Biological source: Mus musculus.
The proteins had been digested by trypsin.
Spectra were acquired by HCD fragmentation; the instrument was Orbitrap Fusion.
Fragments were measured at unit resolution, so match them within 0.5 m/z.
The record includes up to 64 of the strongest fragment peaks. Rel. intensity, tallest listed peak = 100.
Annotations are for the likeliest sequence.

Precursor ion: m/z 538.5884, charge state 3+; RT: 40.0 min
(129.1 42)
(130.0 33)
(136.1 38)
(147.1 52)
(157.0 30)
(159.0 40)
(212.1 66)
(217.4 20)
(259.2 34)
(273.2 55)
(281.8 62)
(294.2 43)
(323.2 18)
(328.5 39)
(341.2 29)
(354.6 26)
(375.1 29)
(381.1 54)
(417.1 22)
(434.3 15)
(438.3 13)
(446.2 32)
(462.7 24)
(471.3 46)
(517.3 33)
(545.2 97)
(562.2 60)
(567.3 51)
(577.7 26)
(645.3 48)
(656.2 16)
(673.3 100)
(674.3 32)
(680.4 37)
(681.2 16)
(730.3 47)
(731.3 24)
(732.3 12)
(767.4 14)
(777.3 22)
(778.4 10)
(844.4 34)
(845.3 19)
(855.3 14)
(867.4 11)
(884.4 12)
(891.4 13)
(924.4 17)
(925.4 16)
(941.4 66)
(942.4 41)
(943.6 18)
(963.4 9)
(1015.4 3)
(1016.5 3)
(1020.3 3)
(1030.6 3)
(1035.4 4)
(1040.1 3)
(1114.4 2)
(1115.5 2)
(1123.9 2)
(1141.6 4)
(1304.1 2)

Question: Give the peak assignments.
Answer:
- y1 +K, 147.1
- y2 +F, 294.2
- y3 +S, 381.1
- y4 +W, 567.3
- y5 +Y, 730.3
- y6 +N, 844.4
- y7 +P, 941.4
- y7++, 471.3
- b3 +MRE, 417.1
- b4 +Q, 545.2
- b4++, 273.2
- b5 +Q, 673.3
- b7 +PN, 884.4
- y1-H2O, 129.1
- y7-NH3, 924.4
- b5-NH3, 656.2
- b8-NH3, 1030.6
- Imm-Y, 136.1
- Imm-W, 159.0
- b5 isotope, 674.3
- y5 isotope, 731.3
- y6 isotope, 845.3
- y7 isotope, 942.4

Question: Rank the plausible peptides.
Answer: MREQQPNYWSFK (99%)

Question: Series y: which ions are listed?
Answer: y1, y2, y3, y4, y5, y6 and y7.